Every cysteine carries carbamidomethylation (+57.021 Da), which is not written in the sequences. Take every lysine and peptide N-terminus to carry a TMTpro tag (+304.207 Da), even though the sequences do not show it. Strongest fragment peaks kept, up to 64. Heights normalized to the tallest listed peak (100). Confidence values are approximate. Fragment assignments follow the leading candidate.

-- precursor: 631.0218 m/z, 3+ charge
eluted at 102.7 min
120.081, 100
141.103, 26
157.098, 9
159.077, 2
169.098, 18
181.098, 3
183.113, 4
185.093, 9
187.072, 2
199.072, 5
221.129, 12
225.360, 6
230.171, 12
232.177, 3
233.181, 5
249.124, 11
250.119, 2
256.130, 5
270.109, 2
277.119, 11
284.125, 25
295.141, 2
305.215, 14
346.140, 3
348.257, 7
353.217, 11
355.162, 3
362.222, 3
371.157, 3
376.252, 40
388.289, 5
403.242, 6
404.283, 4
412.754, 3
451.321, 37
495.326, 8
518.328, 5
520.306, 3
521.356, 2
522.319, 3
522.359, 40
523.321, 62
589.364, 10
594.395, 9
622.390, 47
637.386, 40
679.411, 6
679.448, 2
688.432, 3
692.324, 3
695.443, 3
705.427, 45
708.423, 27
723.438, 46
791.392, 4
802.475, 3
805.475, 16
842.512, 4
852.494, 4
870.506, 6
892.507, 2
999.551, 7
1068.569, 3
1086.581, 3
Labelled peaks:
- 522.359: y2
- 637.386: y3
- 451.321: y1
- 708.423: y4
- 805.475: b5
- 305.215: cleaved tag
- 999.551: y6
- 403.242: b5 2+
- 1068.569: y7-H2O
- 1086.581: y7
- 892.507: b6
Putative IDs:
  RSVSASYQADAK, probability 95%
Molecular formula: C69[13C]14H137N19[15N]4O26
Theoretical neutral mass: 1890.0456 Da
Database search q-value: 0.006
Order taken from the database: R1-A5, Y7-Q8

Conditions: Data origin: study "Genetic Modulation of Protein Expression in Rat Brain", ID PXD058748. This one is from Rattus norvegicus. Conditions of this sample: material: whole brain. Proteolysis was carried out with trypsin. Note that the data were acquired on Orbitrap Fusion with HCD fragmentation.